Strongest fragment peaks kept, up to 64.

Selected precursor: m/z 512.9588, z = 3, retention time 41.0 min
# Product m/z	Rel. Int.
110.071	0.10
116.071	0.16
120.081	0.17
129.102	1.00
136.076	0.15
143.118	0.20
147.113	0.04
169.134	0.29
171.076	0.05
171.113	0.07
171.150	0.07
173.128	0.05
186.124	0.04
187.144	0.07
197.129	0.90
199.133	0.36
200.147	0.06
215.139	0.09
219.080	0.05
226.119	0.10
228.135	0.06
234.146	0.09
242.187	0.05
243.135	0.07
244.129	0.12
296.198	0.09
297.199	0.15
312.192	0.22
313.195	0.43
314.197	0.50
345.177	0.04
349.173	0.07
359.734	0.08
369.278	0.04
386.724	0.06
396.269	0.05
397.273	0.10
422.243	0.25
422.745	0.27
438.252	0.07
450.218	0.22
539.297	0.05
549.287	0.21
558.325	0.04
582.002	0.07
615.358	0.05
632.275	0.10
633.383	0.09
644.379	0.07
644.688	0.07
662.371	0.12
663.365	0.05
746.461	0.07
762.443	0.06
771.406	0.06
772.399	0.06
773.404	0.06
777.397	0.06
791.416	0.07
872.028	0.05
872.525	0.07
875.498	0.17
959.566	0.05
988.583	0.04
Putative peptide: KKFGATLEIVTDKS [0.99]
Modified residues: none
Chemical formula: C69H117N17O22
Calculated mass: 1535.8559 Da
Explained intensity: 29%
Bond coverage: 8 of 13
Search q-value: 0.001
From protein: Eukaryotic peptide chain release factor subunit 1 (ETF1, P62495)
Taxon: Homo sapiens
Observed mass: 1535.855 Da
Order not fixed by the main ion series: F3-T6, K13-S14
Annotation: y2+ +KS = 234.146, y3+ +D = 349.173, y4+ +T = 450.218, y5+ +V = 549.287, y6+ +I = 662.371, y7+ +E = 791.416, b2++ +KK = 129.102, b6+ = 633.383, b7+ +L = 746.461, b8+ +E = 875.498, b8++ = 438.252, b9+ +I = 988.583, y7-H2O+ = 773.404, b6-H2O+ = 615.358, internal-TDK = 345.177, immonium F = 120.081

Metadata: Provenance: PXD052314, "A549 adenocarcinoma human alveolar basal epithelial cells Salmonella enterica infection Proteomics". The study's record names Escherichia coli and Homo sapiens. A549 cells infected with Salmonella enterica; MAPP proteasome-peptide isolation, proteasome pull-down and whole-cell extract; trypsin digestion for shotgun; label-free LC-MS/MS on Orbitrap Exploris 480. Proteolytic digestion was not part of the sample preparation. Run on Orbitrap Exploris 480, fragmented with HCD.